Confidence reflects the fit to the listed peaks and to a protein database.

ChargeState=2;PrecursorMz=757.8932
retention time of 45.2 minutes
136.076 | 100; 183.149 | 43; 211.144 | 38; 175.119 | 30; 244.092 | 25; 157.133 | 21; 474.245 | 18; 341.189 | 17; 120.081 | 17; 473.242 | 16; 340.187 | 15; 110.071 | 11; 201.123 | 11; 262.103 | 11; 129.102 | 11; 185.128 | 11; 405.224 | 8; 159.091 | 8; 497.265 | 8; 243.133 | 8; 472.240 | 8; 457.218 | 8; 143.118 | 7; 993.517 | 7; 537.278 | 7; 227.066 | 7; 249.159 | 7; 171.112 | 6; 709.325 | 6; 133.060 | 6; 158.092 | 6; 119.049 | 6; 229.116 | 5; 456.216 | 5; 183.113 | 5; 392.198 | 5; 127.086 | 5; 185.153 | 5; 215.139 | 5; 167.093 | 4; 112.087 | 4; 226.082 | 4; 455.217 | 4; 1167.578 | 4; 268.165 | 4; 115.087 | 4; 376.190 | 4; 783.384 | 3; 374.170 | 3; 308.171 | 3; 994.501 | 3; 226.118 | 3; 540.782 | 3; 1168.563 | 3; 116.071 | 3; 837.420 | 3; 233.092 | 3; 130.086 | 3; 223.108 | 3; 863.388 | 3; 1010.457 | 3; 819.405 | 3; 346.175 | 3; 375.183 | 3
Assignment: ALYSSPIH[Carbamidomethyl]IWDR [0.45] or ALYSSPIHIWD[Carbamidomethyl]R [0.10] or other [0.45]
Observed mass: 1513.772 Da
Peak identities (best match):
136.076 | 100 <Imm-Y>; 183.149 | 43 <none>; 211.144 | 38 <none>; 175.119 | 30 <y1>; 244.092 | 25 <none>; 157.133 | 21 <a2>; 474.245 | 18 <none>; 341.189 | 17 <none>; 120.081 | 17 <none>; 473.242 | 16 <none>; 340.187 | 15 <none>; 110.071 | 11 <Imm-H>; 201.123 | 11 <none>; 262.103 | 11 <none>; 129.102 | 11 <none>; 185.128 | 11 <b2>; 405.224 | 8 <internal PIH[Carbamidomethyl]>; 159.091 | 8 <Imm-W>; 497.265 | 8 <y7 2+>; 243.133 | 8 <none>; 472.240 | 8 <none>; 457.218 | 8 <none>; 143.118 | 7 <none>; 993.517 | 7 <y7>; 537.278 | 7 <none>; 227.066 | 7 <none>; 249.159 | 7 <none>; 171.112 | 6 <none>; 709.325 | 6 <none>; 133.060 | 6 <none>; 158.092 | 6 <y1-NH3>; 119.049 | 6 <none>; 229.116 | 5 <none>; 456.216 | 5 <none>; 183.113 | 5 <none>; 392.198 | 5 <none>; 127.086 | 5 <none>; 185.153 | 5 <none>; 215.139 | 5 <none>; 167.093 | 4 <none>; 112.087 | 4 <Imm-R-NH3>; 226.082 | 4 <none>; 455.217 | 4 <none>; 1167.578 | 4 <y9>; 268.165 | 4 <none>; 115.087 | 4 <none>; 376.190 | 4 <none>; 783.384 | 3 <y5>; 374.170 | 3 <none>; 308.171 | 3 <none>; 994.501 | 3 <none>; 226.118 | 3 <none>; 540.782 | 3 <y8 2+>; 1168.563 | 3 <none>; 116.071 | 3 <none>; 837.420 | 3 <none>; 233.092 | 3 <none>; 130.086 | 3 <none>; 223.108 | 3 <none>; 863.388 | 3 <none>; 1010.457 | 3 <none>; 819.405 | 3 <none>; 346.175 | 3 <none>; 375.183 | 3 <none>

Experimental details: Protease for the digest: trypsin. Tandem mass spectra were obtained by HCD.